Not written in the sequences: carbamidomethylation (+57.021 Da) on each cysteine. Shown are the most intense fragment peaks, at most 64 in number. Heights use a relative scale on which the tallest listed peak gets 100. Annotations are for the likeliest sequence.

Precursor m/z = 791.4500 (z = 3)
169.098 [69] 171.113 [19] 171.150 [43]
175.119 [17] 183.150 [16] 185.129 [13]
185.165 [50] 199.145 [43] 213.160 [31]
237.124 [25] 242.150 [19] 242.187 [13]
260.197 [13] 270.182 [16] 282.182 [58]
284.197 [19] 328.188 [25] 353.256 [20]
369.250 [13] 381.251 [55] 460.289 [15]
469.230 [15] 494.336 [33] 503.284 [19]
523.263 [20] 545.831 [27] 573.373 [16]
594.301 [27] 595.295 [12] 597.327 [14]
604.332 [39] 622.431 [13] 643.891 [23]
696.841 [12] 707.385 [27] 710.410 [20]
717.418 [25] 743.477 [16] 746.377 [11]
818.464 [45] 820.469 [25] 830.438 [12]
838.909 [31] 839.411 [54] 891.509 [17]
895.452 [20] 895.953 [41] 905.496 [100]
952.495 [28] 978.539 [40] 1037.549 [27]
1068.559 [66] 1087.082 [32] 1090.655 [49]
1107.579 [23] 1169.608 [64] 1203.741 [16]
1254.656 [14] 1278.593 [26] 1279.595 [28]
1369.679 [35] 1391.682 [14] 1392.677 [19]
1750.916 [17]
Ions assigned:
260.197  y_2 +LK
503.284  y_4 +NE
604.332  y_5 +T
717.418  y_6 +L
818.464  y_7 +T
905.496  y_8 +S
1068.559  y_9 +Y
1169.608  y_10 +T
1750.916  y_15
169.098  b_2 +PA
282.182  b_3 +L
381.251  b_4 +V
494.336  b_5 +I
622.431  b_6 +K
1090.655  b_10
545.831  b_10 2+
1203.741  b_11 +I
242.187  y_2-H2O
643.891  b_12-H2O 2+
353.256  a_4
185.129  internal-AL
185.165  internal-LV-CO
213.160  internal-LV
284.197  internal-ALV
469.230  internal-PIEE
Peptide call: PALVIKPIEEITYSTLTNELK
P(correct): 99%
Modified residues: none | Calculated monoisotopic mass: 2371.3250 Da | Error: +1.3 ppm | Explained intensity: 49% | Bond coverage: 14 of 20 | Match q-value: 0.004 | Protein's organism: Photorhabdus laumondii | Residues whose order the peaks leave open: P1-A2, P7-E10, N18-E19, L20-K21

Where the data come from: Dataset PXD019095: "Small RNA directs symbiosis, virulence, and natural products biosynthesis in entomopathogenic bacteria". Species sampled: Photorhabdus laumondii. Cleavage enzyme: trypsin. Mass spectrometer used: Q Exactive.